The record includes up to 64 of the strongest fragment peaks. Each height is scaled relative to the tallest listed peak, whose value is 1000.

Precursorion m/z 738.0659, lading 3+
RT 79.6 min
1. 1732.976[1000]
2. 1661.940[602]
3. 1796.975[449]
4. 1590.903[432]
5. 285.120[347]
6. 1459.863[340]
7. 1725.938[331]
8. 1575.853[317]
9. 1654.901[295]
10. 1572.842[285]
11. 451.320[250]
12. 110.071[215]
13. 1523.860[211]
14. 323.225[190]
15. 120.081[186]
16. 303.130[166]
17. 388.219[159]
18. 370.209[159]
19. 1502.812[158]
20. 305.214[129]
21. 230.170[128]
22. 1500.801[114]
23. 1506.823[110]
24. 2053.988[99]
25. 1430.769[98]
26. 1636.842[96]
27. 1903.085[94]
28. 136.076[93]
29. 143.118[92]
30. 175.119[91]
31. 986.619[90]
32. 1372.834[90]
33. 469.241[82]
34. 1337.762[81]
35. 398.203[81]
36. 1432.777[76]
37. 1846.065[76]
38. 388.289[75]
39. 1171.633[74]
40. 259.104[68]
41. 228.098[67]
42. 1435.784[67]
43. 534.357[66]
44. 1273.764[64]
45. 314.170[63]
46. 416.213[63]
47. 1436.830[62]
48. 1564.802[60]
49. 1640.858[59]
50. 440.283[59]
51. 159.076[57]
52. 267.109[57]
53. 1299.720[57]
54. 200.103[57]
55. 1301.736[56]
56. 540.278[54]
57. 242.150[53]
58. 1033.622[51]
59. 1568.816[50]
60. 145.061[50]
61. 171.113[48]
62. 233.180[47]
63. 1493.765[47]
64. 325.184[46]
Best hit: SGTGIAAMSVMRPELIM[Oxidation]K[TMTpro]
Est. probability: 75%
Could also be: SGTGIAAMSVM[Oxidation]RPELIMK[TMTpro] (confidence 20%)
From protein: V-type proton ATPase 16 kDa proteolipid subunit c (Atp6v0c, P63081)
Residues: 37-54
Peak assignments for the leading candidate: 1732.976 (y13-CH4SO) | 1661.940 (y12-CH4SO) | 1796.975 (y13) | 1590.903 (y11-CH4SO) | 285.120 (b4-H2O) | 1459.863 (y10-CH4SO) | 1725.938 (y12) | 1654.901 (y11) | 451.320 (y1) | 1523.860 (y10) | 303.130 (b4) | 388.219 (a5) | 305.214 (tag ion) | 1506.823 (y10-NH3) | 1903.085 (y15-CH4SO) | 986.619 (y6-CH4SO) | 1372.834 (y9-CH4SO) | 469.241 (b6-H2O) | 1337.762 (y8) | 398.203 (b5-H2O) | 1846.065 (y14-CH4SO) | 228.098 (b3-H2O) | 534.357 (y2-CH4SO) | 1273.764 (y8-CH4SO) | 416.213 (b5) | 1436.830 (y9) | 540.278 (b7-H2O) | 242.150 (internal GIA) | 145.061 (b2)

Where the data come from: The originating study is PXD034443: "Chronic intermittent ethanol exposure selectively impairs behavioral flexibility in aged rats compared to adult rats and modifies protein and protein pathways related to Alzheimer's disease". The sample was prepared from Rattus norvegicus. Conditions of this sample: material: hippocampus; time: young adult (8 weeks old at start); tmt mix: ethanol gavage and water gavage rats; fraction: 9. Digest: trypsin. Which instrument? Q Exactive HF.